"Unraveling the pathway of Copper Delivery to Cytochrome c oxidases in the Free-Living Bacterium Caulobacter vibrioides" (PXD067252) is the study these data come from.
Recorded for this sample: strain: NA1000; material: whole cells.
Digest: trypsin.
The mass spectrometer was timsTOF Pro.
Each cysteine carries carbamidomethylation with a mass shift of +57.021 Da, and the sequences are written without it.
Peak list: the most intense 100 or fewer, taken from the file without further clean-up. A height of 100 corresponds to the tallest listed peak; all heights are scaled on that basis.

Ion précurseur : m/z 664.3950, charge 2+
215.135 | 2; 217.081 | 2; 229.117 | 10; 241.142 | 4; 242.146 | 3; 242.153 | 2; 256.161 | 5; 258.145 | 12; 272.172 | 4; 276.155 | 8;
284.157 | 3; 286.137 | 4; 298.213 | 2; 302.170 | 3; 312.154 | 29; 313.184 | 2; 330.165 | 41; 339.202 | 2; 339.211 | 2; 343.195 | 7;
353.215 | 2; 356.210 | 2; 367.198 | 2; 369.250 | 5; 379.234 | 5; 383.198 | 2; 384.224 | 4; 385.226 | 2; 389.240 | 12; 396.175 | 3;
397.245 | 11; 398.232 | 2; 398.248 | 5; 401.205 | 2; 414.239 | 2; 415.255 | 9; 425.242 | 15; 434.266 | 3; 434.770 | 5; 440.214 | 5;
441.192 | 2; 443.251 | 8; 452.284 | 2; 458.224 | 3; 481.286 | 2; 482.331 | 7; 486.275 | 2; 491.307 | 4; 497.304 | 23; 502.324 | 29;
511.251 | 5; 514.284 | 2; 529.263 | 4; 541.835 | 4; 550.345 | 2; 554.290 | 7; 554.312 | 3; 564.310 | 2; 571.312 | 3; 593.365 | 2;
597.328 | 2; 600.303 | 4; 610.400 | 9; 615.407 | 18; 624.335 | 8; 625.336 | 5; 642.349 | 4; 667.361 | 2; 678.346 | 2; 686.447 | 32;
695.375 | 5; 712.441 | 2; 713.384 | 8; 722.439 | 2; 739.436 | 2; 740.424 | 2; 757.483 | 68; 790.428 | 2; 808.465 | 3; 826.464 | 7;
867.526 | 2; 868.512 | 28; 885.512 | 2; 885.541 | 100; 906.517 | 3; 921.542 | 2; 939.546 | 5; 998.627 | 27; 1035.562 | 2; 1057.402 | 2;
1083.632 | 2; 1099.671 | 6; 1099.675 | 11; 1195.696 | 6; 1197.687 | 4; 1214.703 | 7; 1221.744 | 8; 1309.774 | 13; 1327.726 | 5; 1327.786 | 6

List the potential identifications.
  LDTIQAAILIEK | almost certain

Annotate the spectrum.
  885.541 y_8
  757.483 y_7
  330.165 b_3
  686.447 y_6
  502.324 y_4
  312.154 b_3-H2O
  868.512 y_8-NH3
  998.627 y_9
  615.407 y_5
  425.242 b_4-H2O
  258.145 y_2-H2O
  389.240 y_3
  229.117 b_2
  415.255 a_4
  276.155 y_2
  624.335 b_6-H2O
  443.251 b_4
  713.384 b_7
  554.290 b_5-NH3
  826.464 b_8
  1214.703 y_11
  1099.671 y_10
  1327.786 p
  625.336 b_6-H2O M+1
  369.250 internal AAIL
  939.546 b_9
  695.375 b_7-H2O
  541.835 y_10-NH3 2+
  491.307 y_9-NH3 2+
  384.224 internal IQAA
  642.349 b_6
  1197.687 y_11-NH3
  302.170 a_3
  458.224 internal DTIQ
  571.312 b_5
  434.266 y_8-H2O 2+
  808.465 b_8-H2O
  867.526 y_8-H2O
  385.226 internal IQAA M+1
  550.345 y_10 2+
  921.542 b_9-H2O
  217.081 internal DT
  298.213 internal AIL

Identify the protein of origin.
3-amino-5-hydroxybenzoic acid synthase family (CCNA_03726, A0A0H3CCY7), residues 251 to 262.